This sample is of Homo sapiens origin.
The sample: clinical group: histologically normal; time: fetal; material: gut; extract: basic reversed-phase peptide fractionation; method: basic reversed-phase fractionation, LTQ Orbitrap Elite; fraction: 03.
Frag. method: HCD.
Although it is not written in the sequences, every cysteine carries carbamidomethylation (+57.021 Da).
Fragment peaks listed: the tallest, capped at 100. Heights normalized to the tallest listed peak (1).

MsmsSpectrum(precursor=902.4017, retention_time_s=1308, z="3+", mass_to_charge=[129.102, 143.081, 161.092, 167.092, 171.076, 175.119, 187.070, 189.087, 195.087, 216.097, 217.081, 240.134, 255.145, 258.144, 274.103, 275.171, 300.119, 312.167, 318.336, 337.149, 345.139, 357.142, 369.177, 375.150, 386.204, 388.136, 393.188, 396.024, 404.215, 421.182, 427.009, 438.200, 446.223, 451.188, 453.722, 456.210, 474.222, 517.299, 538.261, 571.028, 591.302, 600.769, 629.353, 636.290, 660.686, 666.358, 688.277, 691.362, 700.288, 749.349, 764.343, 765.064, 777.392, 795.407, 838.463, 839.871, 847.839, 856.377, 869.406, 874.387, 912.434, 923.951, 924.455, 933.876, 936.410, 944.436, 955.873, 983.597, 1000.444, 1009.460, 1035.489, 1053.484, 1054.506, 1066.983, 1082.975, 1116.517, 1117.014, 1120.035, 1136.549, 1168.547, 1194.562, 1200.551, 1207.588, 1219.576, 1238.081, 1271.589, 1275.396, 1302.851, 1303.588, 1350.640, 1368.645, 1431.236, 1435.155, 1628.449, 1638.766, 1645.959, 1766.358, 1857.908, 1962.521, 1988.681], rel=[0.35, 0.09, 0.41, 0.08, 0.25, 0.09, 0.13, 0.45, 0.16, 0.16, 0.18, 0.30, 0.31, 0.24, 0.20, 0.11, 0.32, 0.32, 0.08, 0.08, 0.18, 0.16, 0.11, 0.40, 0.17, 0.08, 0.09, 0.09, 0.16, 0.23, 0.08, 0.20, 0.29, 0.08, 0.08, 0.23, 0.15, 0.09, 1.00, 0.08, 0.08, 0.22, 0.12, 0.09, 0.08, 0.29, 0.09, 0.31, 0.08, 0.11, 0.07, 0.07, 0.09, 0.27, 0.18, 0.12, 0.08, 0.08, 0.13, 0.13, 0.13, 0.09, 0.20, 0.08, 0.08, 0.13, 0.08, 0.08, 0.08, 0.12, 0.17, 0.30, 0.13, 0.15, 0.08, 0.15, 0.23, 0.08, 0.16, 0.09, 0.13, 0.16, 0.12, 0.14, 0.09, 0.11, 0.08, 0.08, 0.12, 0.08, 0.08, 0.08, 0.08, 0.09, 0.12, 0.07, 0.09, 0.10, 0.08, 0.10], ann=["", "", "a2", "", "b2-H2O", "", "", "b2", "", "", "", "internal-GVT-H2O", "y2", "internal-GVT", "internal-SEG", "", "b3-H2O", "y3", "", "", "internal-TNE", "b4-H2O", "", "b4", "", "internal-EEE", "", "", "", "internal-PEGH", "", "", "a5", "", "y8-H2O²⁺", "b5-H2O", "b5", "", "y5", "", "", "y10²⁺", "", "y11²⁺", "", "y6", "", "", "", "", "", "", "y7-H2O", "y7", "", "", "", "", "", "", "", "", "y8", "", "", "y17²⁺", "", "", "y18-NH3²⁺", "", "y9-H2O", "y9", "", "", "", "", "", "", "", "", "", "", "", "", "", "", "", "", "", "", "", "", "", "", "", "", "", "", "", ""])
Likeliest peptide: TSEGVTNEKGTDSQAM[Oxidation]EEEKPEGHV (confident, 99%)
Modified residues: oxidation on M16; Monoisotopic mass: 2704.1770 Da; Explained intensity: 48%; Bond coverage: 13 of 24; Source protein: Peptidyl-prolyl cis-trans isomerase FKBP5 (FKBP5, Q13451); Organism: Homo sapiens; Neutral mass: 2704.183 Da; Order taken from the database: T1-S2, E3-G4, T6-E8, K9-Q14, P21-E22, H24-V25